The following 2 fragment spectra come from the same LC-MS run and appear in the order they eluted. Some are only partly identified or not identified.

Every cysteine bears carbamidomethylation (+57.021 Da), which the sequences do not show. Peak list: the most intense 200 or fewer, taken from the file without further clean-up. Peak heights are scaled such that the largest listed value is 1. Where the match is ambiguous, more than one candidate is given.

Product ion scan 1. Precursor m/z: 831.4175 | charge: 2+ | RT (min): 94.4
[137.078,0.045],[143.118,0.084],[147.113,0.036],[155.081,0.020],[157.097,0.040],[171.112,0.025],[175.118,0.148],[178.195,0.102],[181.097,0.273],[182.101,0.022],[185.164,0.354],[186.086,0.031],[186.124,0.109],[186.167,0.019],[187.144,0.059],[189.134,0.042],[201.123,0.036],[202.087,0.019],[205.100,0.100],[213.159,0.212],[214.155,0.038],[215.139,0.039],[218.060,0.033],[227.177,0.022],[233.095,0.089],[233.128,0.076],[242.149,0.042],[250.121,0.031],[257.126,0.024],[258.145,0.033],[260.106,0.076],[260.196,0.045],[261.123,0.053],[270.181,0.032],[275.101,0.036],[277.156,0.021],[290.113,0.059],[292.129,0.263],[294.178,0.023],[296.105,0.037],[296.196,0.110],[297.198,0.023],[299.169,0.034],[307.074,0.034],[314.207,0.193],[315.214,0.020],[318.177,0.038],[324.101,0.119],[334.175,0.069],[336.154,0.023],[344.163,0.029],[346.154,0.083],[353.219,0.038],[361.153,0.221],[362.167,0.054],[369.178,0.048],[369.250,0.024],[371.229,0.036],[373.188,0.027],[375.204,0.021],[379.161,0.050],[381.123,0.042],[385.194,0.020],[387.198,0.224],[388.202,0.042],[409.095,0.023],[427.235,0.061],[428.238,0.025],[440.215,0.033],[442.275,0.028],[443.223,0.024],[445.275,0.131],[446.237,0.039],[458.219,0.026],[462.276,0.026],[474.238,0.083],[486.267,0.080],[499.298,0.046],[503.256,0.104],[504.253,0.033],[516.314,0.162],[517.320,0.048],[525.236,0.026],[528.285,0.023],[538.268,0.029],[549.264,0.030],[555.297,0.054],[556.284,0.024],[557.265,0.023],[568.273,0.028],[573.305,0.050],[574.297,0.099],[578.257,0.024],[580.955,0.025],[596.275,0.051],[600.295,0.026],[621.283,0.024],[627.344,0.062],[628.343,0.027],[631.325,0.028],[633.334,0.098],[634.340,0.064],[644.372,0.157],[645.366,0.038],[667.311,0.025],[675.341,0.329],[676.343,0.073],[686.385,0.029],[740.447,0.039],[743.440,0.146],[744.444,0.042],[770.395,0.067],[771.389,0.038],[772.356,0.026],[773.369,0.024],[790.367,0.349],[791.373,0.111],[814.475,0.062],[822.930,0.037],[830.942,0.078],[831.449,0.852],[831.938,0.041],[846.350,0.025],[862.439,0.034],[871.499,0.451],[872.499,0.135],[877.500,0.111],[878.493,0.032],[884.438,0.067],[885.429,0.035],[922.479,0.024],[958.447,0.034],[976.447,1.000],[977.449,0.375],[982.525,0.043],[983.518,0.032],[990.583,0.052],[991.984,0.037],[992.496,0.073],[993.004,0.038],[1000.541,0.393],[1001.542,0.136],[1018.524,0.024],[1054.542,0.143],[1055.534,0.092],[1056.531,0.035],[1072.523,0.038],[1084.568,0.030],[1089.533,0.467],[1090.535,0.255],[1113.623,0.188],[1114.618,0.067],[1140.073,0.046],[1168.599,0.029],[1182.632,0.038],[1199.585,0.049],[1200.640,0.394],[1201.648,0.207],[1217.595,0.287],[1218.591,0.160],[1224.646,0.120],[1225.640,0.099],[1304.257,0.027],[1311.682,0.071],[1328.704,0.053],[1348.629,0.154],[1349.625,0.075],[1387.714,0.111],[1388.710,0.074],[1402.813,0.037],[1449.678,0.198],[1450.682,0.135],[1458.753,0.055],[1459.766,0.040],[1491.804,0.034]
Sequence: LVTMQIWDTAGQE(me)R (confidence 0.80); else LVTMQIWDTAGQER(me) (confidence 0.10)
Fragment assignments (best match): y1 175.118, y2 318.177, y3 446.237, y4 503.256, y5 574.297, y6 675.341, y7 790.367, y8 976.447, y9 1089.533, y10 1217.595, y11 1348.629, y12 1449.678, b2 213.159, b3 314.207, b5 573.305, b6 686.385, y5-NH3 557.265, y7-H2O 772.356, y10-H2O²⁺ 600.295, b3-H2O 296.196, b4-H2O 427.235, b5-H2O 555.297, b5-NH3 556.284, b11-NH3 1199.585, a2 185.164, int AGQ 257.126, int TMQ 361.153, int MQI 373.188, int TMQI 474.238, a2 iso1 186.167, b3-H2O iso1 297.198, b4-H2O iso1 428.238, y6 iso1 676.343, y7 iso1 791.373, y8 iso1 977.449, y9 iso1 1090.535, y10 iso1 1218.591, y11 iso1 1349.625, y12 iso1 1450.682

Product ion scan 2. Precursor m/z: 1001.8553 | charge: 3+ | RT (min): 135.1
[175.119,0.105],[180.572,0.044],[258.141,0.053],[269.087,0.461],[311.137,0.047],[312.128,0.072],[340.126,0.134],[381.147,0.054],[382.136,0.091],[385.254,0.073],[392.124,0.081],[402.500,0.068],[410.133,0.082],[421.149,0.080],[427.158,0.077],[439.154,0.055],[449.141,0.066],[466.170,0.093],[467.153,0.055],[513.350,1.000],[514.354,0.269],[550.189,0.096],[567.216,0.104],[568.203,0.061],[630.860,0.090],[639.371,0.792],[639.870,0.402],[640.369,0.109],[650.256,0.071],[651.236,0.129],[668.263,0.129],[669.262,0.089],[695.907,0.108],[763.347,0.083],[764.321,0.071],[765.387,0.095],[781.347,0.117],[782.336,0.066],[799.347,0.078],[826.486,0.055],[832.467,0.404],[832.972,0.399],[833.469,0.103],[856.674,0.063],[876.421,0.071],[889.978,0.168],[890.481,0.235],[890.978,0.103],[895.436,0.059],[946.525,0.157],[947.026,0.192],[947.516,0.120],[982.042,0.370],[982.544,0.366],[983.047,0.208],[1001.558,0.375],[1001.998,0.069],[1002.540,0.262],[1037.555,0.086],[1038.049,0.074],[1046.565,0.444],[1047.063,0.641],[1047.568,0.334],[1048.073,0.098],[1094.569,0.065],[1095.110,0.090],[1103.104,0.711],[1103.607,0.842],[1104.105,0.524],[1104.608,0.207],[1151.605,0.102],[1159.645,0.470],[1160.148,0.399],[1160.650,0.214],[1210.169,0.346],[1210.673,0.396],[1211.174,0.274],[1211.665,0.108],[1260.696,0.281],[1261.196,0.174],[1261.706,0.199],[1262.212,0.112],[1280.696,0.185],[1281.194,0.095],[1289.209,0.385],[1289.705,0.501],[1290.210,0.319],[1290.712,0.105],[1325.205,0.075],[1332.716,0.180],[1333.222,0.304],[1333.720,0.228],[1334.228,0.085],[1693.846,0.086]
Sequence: D(-h2o)GNASGTTLLEALDCILPPTRPTDKPLR (confidence 0.85)
Fragment assignments: y1 175.119, y3 385.254, y4 513.350, y7 826.486, y11²⁺ 639.371, y12²⁺ 695.907, y14²⁺ 832.467, y15²⁺ 889.978, y16²⁺ 946.525, y17²⁺ 982.042, y18²⁺ 1046.565, y19²⁺ 1103.104, y20²⁺ 1159.645, y21²⁺ 1210.169, y22²⁺ 1260.696, y23²⁺ 1289.209, y24²⁺ 1332.716, b3 269.087, b4 340.126, b5 427.158, b9 799.347, y11-NH3²⁺ 630.860, y18-H2O²⁺ 1037.555, y23-NH3²⁺ 1280.696, b5-NH3 410.133, b6-H2O 466.170, b6-NH3 467.153, b7-H2O 567.216, b7-NH3 568.203, b8-H2O 668.263, b9-H2O 781.347, b9-NH3 782.336, a4 312.128, y4 iso1 514.354, y11²⁺ iso1 639.870, y11²⁺ iso2 640.369, b8-H2O iso1 669.262, y14²⁺ iso1 832.972, y14²⁺ iso2 833.469, y15²⁺ iso1 890.481, y15²⁺ iso2 890.978, y16²⁺ iso1 947.026, y17²⁺ iso1 982.544, y17²⁺ iso2 983.047, y18-H2O²⁺ iso1 1038.049, y18²⁺ iso1 1047.063, y18²⁺ iso2 1047.568, y18²⁺ iso3 1048.073, y19²⁺ iso1 1103.607, y19²⁺ iso2 1104.105, y19²⁺ iso3 1104.608, y20²⁺ iso1 1160.148, y20²⁺ iso2 1160.650, y21²⁺ iso1 1210.673, y21²⁺ iso2 1211.174, y22²⁺ iso1 1261.196, y22²⁺ iso2 1261.706, y22²⁺ iso3 1262.212, y23-NH3²⁺ iso1 1281.194, y23²⁺ iso1 1289.705, y23²⁺ iso2 1290.210, y23²⁺ iso3 1290.712, y24²⁺ iso1 1333.222, y24²⁺ iso2 1333.720, y24²⁺ iso3 1334.228

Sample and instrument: The sample was obtained from Homo sapiens. Sample details: material: retinal pigment epithelium, organelle-enriched fraction; clinical group: early AMD (Minnesota Grading System stage 2). The proteins underwent trypsin digestion. Note that the instrument was Orbitrap Fusion Lumos.